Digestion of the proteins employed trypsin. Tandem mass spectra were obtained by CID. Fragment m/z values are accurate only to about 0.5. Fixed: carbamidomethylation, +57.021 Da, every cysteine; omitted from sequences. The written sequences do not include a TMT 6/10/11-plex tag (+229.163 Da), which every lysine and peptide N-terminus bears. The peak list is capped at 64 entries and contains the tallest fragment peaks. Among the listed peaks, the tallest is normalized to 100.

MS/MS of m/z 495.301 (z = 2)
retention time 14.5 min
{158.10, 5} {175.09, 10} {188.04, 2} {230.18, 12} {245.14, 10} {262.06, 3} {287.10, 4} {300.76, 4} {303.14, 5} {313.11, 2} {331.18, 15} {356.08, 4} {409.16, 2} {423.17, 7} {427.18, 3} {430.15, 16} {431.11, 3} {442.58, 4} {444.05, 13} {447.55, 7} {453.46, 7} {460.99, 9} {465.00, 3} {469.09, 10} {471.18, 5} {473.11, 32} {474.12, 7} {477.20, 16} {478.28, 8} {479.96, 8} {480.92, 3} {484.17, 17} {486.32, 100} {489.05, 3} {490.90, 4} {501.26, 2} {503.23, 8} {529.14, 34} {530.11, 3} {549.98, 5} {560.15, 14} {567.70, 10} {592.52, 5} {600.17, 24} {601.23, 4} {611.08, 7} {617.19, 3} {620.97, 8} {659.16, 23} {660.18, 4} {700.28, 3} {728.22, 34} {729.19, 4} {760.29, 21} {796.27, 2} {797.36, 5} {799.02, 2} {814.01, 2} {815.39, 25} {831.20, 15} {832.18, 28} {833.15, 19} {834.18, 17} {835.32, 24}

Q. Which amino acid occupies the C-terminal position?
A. Arginine, written R.

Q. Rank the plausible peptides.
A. TVVAQSR (secure)

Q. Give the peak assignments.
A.
ion	m/z
y1	175.09
y2	262.06
a1	303.14
b1	331.18
b2	430.15
b2 iso1	431.11
y4-NH3	444.05
y4	460.99
prec-H2O 2+	486.32
a3	501.26
b3	529.14
b3 iso1	530.11
y5	560.15
b4	600.17
b4 iso1	601.23
y6	659.16
y6 iso1	660.18
a5	700.28
b5	728.22
b5 iso1	729.19
b6-H2O	797.36
b6	815.39

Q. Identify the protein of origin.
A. 480-kDa ankyrinG (Ank3, W6PPR4), residues 2684 to 2690.

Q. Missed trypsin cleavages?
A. There are none.

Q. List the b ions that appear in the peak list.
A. b1, b2, b3, b4, b5 and b6.

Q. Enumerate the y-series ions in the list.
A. y1, y2, y4, y5 and y6.